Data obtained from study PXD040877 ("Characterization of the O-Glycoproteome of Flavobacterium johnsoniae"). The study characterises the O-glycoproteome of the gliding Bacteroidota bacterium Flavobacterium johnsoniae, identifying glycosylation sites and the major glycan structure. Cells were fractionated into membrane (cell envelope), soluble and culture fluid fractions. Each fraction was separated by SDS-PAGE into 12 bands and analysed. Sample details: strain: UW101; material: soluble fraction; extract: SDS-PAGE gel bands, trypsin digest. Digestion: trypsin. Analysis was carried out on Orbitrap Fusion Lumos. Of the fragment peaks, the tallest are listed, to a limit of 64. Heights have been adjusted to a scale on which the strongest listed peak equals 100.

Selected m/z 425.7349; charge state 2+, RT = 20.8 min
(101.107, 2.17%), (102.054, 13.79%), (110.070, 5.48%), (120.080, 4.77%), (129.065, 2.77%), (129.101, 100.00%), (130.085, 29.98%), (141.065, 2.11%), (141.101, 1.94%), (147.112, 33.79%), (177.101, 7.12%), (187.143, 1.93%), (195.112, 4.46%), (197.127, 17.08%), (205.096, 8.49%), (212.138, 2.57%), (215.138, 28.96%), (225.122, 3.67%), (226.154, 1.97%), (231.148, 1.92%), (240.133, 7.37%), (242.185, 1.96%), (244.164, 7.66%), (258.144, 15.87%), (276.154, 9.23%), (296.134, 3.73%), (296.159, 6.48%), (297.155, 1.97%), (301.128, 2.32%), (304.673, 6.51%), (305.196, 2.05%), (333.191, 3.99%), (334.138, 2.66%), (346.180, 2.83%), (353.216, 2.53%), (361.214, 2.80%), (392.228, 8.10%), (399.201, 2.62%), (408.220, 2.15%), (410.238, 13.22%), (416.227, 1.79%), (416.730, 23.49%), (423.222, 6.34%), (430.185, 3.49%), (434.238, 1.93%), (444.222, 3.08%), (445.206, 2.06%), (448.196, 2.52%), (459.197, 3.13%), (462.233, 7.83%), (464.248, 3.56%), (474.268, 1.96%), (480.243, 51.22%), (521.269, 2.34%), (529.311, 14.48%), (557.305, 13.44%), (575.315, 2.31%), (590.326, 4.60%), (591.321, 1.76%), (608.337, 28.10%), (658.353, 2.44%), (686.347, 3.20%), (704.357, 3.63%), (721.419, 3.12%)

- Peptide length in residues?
  Length: 7 residues.

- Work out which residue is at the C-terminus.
  It is lysine (K).

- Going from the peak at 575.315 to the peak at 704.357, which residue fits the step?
  Gap of 129.042 observed, consistent with residue mass 129.043 for glutamate (E).

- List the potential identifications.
  ELKGFEK, 99%

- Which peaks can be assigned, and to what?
  y1	147.112
y2	276.154
y3	423.222
y4	480.243
y5	608.337
y5++	304.673
y6	721.419
y6++	361.214
b5	575.315
b6	704.357
y1-H2O	129.101
y1-NH3	130.085
y2-H2O	258.144
y4-H2O	462.233
y5-H2O	590.326
y5-NH3++	296.159
b2-H2O	225.122
b3-H2O	353.216
b4-H2O	410.238
b5-H2O	557.305
b6-H2O	686.347
a1	102.054
a2	215.138
precursor-H2O++	416.730
int(GF-CO)	177.101
int(GF)	205.096
int(LK)	242.185
int(KGF)	333.191
int(GFE)	334.138
imm(K)	101.107
imm(F)	120.080